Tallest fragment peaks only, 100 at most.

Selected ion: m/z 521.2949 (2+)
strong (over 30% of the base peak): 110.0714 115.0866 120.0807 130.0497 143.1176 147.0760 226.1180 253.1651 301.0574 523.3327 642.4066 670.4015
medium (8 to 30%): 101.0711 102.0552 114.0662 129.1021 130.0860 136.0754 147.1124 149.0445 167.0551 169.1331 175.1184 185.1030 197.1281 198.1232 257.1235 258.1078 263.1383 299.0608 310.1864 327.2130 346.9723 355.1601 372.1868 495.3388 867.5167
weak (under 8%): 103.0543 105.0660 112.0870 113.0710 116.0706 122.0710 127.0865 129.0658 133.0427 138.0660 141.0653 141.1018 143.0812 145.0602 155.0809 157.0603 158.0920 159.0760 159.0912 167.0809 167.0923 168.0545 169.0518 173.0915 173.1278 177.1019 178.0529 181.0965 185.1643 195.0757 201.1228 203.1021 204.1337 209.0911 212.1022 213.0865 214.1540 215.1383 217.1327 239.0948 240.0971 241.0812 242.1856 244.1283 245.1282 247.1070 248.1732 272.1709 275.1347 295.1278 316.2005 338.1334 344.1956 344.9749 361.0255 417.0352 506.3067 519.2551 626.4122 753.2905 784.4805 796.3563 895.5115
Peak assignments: 147.0760 y1; 275.1347 y2; 372.1868 y3; 519.2551 y4; 327.2130 b2; 523.3327 b4; 670.4015 b5; 895.5115 b7; 129.0658 y1-H2O; 130.0497 y1-NH3; 257.1235 y2-H2O; 258.1078 y2-NH3; 355.1601 y3-NH3; 310.1864 b2-NH3; 506.3067 b4-NH3; 253.1651 b4-H2O²⁺; 143.1176 a1; 495.3388 a4; 642.4066 a5; 867.5167 a7; 344.1956 int. PVF; 101.0711 imm(Q); 112.0870 imm(R-NH3); 120.0807 imm(F)
Hits:
* [Carbamidomethyl]-IRPVFPQQ (confidence 0.70)
Observed mass: 1040.575 Da

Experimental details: Material from Rattus norvegicus was analysed. Sample details: method: nanoLC-MS/MS, data-dependent acquisition, label-free. Cleaved with trypsin.